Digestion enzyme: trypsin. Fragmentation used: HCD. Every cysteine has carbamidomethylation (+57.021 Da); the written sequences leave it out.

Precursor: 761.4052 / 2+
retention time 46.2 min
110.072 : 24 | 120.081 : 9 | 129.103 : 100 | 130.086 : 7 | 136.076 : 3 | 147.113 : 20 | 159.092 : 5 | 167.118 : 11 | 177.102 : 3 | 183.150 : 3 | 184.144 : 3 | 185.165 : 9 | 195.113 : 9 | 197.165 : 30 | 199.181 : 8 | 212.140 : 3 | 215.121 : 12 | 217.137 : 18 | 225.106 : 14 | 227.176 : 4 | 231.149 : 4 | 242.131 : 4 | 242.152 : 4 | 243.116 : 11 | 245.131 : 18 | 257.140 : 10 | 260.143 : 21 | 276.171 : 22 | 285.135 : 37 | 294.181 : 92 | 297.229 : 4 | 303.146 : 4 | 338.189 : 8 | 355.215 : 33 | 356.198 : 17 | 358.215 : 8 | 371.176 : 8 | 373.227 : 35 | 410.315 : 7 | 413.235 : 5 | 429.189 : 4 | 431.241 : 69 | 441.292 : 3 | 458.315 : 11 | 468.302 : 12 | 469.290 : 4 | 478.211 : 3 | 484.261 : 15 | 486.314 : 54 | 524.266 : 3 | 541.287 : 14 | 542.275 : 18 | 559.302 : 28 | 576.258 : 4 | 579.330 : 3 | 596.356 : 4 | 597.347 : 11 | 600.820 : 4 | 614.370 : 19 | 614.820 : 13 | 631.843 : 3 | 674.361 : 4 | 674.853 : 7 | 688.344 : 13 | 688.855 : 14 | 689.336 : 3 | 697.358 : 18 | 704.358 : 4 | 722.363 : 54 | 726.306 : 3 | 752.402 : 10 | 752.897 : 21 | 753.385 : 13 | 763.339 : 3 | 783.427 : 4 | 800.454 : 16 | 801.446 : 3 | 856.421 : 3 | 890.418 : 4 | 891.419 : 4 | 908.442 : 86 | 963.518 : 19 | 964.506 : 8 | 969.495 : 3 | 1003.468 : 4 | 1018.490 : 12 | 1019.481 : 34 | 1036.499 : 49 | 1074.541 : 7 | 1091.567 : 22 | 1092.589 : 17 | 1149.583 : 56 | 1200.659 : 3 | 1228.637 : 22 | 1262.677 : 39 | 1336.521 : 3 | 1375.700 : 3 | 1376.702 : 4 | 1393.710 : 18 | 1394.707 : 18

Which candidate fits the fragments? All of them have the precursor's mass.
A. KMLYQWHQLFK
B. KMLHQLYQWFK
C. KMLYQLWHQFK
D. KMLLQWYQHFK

D.

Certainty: 99%
Interpreted peaks: Imm-H 110.072, Imm-F 120.081, y1-H2O 129.103, y1-NH3 130.086, Imm-Y 136.076, y1 147.113, Imm-W 159.092, internal LL-CO 199.181, internal ML-CO 217.137, internal LL 227.176, b2-H2O 242.131, internal LQ 242.152, b2-NH3 243.116, internal ML 245.131, internal HF-CO 257.140, b2 260.143, y2-H2O 276.171, internal HF 285.135, y2 294.181, b3-H2O 355.215, b3-NH3 356.198, internal MLL 358.215, b3 373.227, internal YQH 429.189, y3 431.241, a4 458.315, b4-H2O 468.302, b4-NH3 469.290, internal QWY 478.211, b4 486.314, y4-H2O 541.287, y4-NH3 542.275, y4 559.302, internal YQHF 576.258, b5-H2O 596.356, b5-NH3 597.347, b5 614.370, b9^2+ 614.820, y9^2+ 631.843, y10^2+ 697.358, y5 722.363, p-H2O^2+ 752.402, p-NH3^2+ 752.897, b6-NH3 783.427, b6 800.454, y6-NH3 891.419, y6 908.442, b7 963.518, y7-NH3 1019.481, y7 1036.499, b8-NH3 1074.541, b8 1091.567, y8 1149.583, b9 1228.637, y9 1262.677, b10 1375.700, b10 isotope 1376.702, y10 1393.710, y10 isotope 1394.707